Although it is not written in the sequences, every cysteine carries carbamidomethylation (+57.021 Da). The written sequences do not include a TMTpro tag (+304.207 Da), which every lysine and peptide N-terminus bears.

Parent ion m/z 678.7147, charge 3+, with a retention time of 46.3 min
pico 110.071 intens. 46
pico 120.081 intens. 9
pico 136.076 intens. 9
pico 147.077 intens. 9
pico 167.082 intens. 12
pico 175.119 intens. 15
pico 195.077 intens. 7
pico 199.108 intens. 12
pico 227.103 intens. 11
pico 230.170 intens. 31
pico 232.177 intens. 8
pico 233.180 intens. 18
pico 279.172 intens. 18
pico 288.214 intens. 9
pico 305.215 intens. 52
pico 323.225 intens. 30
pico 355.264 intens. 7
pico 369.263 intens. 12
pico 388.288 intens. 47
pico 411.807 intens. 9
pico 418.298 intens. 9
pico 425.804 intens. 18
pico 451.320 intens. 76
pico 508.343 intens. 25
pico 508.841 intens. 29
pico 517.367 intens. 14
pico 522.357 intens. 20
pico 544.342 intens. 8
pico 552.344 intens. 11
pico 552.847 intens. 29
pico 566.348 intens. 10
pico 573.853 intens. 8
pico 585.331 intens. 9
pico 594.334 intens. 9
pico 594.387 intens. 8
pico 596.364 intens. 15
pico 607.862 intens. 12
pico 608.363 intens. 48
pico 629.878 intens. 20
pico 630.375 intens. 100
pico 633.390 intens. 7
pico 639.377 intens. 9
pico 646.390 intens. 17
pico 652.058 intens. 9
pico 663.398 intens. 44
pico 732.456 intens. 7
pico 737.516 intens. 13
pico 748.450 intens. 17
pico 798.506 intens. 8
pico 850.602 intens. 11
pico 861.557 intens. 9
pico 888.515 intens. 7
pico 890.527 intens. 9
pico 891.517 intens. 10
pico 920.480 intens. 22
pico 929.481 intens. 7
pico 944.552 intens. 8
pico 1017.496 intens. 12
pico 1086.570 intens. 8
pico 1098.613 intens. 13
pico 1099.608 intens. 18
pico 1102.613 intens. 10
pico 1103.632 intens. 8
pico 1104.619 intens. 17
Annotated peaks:
451.320 y1 +K
566.348 y2 +D
663.398 y3 +P
920.480 y5 +PC
737.516 b1 +K
369.263 b1²⁺
850.602 b2 +L
425.804 b2²⁺
508.841 b4-H3PO4²⁺
305.215 tag ion
First choice: KLPS(+79.97)PCPDK
Conf.: 99%
Competing matches: nothing close
Elemental formula: C69[13C]21H152N15[15N]6O26PS
Precursor error: +1.0 ppm
Share of listed intensity explained: 25%
Bonds covered: 6 of 8
Source protein: Separin (ESPL1, Q14674)
Location: 1542-1550
Neutral mass: 2033.122 Da
Order not fixed by the main ion series: P3-S4, P5-C6

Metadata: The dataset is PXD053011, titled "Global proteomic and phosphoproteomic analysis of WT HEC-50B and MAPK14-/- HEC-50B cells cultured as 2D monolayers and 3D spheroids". Sample origin: Homo sapiens. The sample: strain: HEC-50B; material: cells; time: 12 days culture; extract: phosphopeptides (Fe-NTA enrichment); mixed conditions: wild type and MAPK14 knockout, 2D monolayer and 3D spheroid; fraction: 3. Protein digestion was performed with trypsin. The spectra come from Orbitrap Exploris 480, and fragmentation was by HCD.